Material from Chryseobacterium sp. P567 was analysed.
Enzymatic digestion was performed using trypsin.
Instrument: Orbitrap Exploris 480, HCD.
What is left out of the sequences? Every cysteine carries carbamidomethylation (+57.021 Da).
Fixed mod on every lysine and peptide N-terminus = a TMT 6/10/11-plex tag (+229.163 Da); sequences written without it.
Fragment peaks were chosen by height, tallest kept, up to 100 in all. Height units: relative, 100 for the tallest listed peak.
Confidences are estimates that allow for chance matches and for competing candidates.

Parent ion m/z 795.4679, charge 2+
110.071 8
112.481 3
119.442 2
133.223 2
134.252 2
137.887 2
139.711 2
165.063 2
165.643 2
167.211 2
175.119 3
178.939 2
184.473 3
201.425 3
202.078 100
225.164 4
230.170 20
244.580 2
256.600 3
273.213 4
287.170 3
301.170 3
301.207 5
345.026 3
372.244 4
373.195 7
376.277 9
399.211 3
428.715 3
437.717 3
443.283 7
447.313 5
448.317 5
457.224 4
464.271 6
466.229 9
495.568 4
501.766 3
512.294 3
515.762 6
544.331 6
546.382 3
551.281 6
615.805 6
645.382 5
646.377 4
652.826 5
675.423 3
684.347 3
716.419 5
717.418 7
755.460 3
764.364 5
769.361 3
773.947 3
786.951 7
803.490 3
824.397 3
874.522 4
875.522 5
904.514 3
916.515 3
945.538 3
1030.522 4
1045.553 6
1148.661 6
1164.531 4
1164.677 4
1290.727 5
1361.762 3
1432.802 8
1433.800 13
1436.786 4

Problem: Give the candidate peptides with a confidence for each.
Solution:
1) AAATTAAGAEVAK	99%

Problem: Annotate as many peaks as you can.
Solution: 230.170 (whole tag), 273.213 (a1), 301.207 (b1), 372.244 (b2), 376.277 (y1), 443.283 (b3), 447.313 (y2), 464.271 (y8-H2O²⁺), 544.331 (b4), 546.382 (y3), 645.382 (b5), 675.423 (y4), 716.419 (b6), 786.951 (p-NH3²⁺), 803.490 (y6), 874.522 (y7)

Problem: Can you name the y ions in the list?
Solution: y1, y2, y3, y4, y6 and y7.

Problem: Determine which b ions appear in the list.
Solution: b1, b2, b3, b4, b5 and b6.